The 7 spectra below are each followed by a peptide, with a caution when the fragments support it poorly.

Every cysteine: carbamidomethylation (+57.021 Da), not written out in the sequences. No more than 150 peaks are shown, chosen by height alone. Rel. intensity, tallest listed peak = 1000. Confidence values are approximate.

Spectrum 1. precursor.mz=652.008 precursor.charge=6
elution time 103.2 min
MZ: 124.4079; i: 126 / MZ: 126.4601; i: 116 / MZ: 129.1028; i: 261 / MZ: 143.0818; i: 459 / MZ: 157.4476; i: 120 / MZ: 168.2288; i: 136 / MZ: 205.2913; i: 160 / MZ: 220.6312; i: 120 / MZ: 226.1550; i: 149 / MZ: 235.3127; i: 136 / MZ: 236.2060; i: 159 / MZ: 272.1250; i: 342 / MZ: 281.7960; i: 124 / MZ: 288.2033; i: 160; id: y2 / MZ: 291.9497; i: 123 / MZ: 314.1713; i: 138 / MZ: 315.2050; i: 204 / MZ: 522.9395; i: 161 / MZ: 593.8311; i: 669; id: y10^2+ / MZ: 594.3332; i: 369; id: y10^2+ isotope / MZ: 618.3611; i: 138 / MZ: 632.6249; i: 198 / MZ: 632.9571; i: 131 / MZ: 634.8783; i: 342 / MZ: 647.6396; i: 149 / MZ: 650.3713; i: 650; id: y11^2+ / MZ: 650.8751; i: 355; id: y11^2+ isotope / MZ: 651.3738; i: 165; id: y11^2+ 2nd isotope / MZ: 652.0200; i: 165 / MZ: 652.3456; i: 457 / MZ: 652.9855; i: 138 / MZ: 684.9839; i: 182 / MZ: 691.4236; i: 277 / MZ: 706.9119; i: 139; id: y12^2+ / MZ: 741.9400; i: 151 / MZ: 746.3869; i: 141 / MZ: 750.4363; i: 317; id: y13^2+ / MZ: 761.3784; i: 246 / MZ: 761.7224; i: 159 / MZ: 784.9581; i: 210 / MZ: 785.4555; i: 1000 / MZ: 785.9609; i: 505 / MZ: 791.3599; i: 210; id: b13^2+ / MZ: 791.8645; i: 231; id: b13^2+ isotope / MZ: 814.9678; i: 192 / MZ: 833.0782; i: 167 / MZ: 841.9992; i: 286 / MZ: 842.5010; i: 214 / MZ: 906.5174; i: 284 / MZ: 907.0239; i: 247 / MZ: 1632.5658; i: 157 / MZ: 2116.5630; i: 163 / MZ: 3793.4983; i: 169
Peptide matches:
1. DLCRYMRGELTADKETQVIQSIIGKGIEREELR, low, 60%
2. something unlisted, low, 40%

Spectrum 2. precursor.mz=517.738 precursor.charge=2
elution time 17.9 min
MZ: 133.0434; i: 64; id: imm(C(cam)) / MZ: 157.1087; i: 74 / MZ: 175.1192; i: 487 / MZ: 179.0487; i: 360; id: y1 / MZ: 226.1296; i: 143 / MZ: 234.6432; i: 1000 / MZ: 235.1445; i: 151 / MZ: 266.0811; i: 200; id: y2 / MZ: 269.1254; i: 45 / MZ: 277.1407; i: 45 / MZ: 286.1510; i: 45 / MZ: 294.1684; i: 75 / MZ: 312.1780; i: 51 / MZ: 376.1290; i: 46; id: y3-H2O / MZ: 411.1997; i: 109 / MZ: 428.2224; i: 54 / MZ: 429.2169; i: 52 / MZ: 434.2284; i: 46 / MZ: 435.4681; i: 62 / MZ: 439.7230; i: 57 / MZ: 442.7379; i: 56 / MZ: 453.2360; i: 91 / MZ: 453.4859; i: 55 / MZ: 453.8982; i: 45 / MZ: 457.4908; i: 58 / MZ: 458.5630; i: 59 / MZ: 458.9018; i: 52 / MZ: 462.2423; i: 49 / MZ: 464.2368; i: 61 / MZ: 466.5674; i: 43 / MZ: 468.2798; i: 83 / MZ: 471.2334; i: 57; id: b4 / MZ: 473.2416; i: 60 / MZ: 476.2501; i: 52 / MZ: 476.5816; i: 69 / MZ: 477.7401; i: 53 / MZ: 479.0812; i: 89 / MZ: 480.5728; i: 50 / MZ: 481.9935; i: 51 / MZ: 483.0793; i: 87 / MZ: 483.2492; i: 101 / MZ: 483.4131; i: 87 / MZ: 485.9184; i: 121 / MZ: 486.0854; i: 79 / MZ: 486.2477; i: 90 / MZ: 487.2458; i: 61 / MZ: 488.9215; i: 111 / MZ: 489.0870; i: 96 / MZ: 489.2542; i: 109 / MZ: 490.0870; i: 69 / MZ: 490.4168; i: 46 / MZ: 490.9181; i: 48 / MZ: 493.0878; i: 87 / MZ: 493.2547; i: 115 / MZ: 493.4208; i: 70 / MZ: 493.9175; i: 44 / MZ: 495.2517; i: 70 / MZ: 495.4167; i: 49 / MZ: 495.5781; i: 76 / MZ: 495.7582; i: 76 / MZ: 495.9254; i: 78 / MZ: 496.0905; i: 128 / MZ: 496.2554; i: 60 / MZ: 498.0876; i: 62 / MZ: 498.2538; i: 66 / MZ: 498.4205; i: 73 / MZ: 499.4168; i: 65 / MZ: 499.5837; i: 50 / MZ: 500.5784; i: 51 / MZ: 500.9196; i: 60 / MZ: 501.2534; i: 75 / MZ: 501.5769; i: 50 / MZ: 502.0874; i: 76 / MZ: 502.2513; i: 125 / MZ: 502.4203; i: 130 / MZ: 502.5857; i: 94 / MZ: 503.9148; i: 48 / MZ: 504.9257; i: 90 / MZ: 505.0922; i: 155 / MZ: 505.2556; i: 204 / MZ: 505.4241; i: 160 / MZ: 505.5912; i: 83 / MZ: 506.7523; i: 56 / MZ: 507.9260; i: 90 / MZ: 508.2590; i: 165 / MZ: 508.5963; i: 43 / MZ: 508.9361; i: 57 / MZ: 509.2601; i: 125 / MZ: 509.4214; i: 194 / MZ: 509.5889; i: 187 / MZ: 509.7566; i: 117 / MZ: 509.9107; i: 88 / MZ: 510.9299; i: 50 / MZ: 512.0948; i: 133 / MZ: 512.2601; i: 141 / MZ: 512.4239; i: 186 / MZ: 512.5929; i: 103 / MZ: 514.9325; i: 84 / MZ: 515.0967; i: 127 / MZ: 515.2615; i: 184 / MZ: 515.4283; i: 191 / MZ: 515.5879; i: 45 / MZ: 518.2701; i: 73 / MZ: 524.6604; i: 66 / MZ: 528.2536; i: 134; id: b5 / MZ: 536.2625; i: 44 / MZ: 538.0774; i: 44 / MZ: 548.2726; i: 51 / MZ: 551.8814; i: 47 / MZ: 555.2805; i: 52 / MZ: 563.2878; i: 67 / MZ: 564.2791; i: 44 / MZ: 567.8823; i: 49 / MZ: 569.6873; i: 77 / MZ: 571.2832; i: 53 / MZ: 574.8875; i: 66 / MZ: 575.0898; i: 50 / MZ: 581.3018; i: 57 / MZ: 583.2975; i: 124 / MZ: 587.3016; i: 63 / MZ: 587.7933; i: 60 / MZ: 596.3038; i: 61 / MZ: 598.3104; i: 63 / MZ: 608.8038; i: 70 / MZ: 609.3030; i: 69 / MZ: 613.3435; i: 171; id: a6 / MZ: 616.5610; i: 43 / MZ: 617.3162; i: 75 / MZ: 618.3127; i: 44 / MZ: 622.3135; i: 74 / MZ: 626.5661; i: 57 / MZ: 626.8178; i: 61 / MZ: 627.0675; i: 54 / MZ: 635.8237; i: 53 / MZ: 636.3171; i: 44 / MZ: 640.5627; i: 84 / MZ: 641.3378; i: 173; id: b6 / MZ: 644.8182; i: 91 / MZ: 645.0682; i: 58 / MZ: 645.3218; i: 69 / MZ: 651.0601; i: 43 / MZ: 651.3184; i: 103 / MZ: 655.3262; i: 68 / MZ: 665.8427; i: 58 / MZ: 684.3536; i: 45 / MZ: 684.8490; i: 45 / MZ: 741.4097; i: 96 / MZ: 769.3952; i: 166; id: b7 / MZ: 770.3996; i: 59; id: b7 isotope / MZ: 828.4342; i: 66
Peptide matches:
1. DRAQGIQSC, fairly high, 90%

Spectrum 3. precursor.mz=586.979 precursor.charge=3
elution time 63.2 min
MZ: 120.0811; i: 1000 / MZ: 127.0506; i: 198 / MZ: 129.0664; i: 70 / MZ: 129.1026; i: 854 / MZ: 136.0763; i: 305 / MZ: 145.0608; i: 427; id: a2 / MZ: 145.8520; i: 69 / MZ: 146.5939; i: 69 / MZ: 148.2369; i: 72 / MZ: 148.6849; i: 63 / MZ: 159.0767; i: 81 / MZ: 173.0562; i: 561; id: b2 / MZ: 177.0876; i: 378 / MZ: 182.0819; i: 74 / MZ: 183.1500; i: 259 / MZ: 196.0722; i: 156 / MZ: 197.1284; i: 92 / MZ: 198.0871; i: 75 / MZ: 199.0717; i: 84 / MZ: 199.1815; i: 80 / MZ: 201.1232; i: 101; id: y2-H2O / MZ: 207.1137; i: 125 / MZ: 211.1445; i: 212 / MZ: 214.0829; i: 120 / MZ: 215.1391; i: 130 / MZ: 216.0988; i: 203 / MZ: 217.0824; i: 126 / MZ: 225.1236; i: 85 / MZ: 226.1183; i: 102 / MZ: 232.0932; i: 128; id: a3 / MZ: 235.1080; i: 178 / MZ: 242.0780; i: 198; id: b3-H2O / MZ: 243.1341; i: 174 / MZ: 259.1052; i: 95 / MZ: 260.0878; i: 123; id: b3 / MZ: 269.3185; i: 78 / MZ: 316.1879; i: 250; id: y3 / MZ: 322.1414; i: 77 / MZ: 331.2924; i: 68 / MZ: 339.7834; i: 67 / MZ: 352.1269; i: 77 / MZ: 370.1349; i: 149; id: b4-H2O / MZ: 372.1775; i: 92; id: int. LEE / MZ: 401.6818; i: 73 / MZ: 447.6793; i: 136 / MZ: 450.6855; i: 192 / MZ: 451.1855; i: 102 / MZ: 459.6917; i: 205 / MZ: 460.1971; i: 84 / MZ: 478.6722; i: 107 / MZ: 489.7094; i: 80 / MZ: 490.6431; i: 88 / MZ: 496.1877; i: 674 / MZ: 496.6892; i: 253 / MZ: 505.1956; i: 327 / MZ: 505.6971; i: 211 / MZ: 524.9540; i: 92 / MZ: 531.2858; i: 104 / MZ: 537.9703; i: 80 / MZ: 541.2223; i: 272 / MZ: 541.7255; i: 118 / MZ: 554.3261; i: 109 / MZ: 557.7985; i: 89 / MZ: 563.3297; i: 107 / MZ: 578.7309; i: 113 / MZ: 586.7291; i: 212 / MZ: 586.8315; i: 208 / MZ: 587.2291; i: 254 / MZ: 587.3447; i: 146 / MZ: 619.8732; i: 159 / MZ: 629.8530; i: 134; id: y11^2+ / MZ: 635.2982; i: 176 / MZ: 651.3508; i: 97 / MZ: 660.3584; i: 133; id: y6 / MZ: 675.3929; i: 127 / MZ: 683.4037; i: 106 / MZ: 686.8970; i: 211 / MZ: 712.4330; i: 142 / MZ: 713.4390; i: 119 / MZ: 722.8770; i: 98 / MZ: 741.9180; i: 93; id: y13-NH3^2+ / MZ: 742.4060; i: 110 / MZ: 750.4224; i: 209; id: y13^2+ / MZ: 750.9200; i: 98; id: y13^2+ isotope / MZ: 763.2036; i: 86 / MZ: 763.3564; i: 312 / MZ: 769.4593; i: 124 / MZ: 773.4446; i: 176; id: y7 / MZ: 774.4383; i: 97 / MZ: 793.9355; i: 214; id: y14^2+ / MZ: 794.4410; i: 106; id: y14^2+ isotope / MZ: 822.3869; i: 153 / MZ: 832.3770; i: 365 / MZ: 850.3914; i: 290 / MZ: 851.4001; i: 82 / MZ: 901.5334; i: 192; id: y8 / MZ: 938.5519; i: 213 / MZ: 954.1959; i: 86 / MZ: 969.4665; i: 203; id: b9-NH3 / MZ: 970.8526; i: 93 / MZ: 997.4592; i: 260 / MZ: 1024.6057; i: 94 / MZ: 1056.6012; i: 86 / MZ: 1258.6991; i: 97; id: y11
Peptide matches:
1. DGSQLEEVKIKSEPLS, fairly high, 90%

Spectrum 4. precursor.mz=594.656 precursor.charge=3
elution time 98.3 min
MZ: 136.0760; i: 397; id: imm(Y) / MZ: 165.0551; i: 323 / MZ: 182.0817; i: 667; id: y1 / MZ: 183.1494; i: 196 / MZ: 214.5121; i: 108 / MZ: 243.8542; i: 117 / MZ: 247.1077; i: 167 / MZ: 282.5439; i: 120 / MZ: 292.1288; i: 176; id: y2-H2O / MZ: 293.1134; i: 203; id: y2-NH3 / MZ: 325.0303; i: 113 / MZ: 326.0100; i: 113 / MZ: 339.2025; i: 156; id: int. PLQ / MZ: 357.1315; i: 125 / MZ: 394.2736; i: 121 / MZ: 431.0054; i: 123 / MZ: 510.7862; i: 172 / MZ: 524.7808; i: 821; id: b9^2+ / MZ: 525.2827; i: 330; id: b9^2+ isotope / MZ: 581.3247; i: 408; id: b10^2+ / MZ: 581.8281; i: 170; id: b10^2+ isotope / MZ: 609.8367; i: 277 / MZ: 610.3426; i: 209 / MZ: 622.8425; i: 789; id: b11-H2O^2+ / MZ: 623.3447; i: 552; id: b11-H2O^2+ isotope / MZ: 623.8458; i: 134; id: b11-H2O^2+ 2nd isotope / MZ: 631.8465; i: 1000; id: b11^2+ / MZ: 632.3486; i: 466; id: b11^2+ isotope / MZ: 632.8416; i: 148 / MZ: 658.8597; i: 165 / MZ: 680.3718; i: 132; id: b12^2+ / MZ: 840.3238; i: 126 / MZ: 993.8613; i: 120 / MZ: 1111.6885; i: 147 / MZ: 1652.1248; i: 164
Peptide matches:
1. DALHVLRNELTPLQY, fairly high, 90%

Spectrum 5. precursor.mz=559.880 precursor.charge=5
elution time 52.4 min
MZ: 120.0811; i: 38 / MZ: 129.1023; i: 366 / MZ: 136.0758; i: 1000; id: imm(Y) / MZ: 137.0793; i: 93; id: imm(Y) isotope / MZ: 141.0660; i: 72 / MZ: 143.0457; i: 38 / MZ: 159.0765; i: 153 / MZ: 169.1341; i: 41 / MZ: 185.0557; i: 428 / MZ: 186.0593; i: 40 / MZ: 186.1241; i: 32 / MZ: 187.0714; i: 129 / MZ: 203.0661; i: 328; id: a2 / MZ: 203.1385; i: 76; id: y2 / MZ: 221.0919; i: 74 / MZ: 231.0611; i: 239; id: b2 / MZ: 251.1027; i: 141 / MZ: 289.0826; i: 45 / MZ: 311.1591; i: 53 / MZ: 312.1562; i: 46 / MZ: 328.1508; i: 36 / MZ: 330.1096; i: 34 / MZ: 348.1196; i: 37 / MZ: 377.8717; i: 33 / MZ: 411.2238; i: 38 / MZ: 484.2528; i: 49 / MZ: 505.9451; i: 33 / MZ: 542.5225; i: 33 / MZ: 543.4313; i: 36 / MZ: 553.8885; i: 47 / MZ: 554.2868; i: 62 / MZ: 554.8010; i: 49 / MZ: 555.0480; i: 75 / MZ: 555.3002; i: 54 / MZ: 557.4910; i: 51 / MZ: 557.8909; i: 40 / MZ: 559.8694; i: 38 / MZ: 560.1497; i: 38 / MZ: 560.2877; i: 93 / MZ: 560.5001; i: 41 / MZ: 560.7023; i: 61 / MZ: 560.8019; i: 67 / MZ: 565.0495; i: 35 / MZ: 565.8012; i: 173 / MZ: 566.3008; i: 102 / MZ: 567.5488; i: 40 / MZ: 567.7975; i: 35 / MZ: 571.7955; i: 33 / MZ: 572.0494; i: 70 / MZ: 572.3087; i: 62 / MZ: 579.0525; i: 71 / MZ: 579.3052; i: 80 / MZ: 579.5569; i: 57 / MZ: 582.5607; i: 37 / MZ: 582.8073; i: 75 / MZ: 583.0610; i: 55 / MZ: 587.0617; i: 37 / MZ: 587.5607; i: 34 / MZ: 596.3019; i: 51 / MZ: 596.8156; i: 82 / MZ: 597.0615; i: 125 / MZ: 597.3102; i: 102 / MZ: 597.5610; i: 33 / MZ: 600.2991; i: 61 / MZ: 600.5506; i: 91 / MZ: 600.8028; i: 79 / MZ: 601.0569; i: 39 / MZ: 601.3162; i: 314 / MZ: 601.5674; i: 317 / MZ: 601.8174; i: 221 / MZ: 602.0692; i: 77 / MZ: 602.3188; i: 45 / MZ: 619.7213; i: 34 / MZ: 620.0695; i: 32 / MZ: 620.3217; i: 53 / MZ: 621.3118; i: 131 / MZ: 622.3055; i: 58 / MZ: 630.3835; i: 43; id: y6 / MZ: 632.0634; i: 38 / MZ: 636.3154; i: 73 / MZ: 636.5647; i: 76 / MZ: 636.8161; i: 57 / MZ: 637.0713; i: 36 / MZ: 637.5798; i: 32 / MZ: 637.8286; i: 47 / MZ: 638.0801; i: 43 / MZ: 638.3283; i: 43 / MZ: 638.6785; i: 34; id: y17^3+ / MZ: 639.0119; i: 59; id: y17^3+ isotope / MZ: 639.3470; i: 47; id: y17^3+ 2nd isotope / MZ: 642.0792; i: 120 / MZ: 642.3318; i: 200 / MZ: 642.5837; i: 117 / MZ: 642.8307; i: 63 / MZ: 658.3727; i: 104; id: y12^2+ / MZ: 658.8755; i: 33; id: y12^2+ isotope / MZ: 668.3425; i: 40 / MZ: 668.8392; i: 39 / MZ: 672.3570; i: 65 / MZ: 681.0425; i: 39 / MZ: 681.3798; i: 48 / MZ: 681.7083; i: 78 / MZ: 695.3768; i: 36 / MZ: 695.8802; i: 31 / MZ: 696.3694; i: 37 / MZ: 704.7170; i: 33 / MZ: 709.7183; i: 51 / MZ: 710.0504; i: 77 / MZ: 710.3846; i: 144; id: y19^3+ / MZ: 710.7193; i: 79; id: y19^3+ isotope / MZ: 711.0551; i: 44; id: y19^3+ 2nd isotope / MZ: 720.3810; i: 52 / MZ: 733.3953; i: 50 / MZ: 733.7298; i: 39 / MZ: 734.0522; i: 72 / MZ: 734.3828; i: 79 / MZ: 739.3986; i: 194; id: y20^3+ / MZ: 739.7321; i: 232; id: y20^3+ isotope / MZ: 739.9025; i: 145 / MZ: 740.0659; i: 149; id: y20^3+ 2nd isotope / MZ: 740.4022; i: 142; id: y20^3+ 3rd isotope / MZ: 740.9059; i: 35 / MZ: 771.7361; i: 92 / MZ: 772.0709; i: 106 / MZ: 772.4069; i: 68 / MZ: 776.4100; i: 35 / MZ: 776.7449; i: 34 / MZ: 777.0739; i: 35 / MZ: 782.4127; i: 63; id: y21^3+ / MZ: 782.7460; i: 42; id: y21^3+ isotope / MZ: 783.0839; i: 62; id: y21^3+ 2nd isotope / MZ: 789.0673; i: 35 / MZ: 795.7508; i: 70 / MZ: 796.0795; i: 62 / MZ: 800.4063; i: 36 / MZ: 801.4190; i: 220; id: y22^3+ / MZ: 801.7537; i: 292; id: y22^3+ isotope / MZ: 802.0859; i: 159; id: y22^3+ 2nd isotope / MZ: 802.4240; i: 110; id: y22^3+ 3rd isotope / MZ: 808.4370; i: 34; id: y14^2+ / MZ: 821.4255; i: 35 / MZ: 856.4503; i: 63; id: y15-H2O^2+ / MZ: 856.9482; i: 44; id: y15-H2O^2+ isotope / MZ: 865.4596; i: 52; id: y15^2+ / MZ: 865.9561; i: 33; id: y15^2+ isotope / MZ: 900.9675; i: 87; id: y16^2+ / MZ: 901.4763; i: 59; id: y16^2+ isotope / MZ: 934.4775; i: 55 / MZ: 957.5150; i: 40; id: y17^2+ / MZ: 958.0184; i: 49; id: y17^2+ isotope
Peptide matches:
1. DDYGESSKIANHYSRENAKLKGELA, high, 99%

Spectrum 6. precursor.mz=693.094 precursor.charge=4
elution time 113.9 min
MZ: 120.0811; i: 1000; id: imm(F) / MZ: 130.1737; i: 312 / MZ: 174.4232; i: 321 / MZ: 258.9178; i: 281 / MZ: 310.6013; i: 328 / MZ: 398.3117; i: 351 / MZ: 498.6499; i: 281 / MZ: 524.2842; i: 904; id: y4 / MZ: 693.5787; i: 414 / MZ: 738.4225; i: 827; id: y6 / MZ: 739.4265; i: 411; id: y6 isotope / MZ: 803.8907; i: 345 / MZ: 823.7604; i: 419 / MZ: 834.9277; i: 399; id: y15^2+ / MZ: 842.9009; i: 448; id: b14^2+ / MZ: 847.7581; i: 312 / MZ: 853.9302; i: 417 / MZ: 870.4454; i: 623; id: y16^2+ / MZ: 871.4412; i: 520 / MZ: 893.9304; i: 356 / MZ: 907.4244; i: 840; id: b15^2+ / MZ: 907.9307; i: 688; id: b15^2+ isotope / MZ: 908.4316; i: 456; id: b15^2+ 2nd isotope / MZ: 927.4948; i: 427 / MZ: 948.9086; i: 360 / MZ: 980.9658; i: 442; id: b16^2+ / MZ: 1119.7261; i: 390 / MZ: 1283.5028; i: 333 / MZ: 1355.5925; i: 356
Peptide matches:
1. DWCRWLLAGGRTPDEFATIVRSY, fairly high, 90%

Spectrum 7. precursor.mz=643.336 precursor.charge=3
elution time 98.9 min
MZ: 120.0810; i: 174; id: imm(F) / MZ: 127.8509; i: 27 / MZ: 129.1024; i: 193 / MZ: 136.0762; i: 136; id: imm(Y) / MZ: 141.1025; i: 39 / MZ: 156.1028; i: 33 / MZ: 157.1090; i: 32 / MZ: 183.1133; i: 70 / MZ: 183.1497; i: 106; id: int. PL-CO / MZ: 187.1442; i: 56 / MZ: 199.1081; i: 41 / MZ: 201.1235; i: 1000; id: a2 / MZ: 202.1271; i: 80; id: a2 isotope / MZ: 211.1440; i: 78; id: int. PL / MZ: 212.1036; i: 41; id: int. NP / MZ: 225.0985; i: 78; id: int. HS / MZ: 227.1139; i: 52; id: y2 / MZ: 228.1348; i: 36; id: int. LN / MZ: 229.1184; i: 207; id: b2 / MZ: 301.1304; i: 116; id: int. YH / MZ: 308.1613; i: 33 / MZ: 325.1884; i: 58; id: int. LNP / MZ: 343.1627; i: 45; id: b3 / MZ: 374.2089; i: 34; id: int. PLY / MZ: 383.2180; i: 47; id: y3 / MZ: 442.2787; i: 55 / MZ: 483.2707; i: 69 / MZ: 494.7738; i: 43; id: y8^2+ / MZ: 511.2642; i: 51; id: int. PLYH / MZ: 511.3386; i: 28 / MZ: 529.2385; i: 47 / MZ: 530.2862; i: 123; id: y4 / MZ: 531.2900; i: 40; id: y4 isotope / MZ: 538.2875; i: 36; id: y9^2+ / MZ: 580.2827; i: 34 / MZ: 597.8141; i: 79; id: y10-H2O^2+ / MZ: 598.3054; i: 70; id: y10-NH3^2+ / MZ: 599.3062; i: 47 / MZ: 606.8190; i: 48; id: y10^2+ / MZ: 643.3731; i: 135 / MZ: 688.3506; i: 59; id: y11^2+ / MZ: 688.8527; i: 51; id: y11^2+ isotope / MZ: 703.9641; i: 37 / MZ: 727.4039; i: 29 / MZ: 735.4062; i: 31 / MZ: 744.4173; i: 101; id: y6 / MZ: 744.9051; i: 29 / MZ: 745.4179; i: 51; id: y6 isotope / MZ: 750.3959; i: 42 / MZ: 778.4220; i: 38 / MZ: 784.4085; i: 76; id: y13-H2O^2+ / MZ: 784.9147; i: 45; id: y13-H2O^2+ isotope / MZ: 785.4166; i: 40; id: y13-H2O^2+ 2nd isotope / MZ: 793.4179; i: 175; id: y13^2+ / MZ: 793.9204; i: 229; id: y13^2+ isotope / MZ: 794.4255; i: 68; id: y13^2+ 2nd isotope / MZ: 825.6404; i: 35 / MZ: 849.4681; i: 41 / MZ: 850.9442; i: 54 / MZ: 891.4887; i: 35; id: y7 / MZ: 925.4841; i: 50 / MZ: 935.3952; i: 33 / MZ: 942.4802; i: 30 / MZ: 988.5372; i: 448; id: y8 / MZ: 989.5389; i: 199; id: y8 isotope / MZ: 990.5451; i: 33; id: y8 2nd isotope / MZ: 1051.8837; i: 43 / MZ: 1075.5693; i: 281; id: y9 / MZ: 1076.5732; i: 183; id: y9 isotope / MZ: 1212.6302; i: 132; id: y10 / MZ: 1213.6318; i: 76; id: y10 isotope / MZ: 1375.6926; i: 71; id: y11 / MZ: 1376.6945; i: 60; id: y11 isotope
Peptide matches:
1. DLNPLYHSPFTIFRHA, fairly high, 90%

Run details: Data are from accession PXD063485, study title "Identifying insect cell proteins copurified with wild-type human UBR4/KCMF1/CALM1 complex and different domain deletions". Sample species: Trichoplusia ni. Human UBR4/KCMF1/CALM1 E4 ubiquitin ligase complexes (wild type and deletions of the KCMF1 ZZ-DZB domain, the UBR4 BS2 domain or the UBR4 UBL domain) were purified from insect cells. LC-MS identified insect proteins that copurify with the complexes, looking for proteins lost on domain deletion. Digests with three proteases were used to map the native N-termini of the copurified proteins. Each run is a combined search result covering several complex variants. Sample details: strain: High Five cells; material: purified recombinant human UBR4/KCMF1/CALM1 complex with copurified insect proteins; extract: HisTrap affinity and size-exclusion purification. Protein cleavage by Asp-N. MS instrument: Orbitrap Exploris 480 | fragmentation: HCD.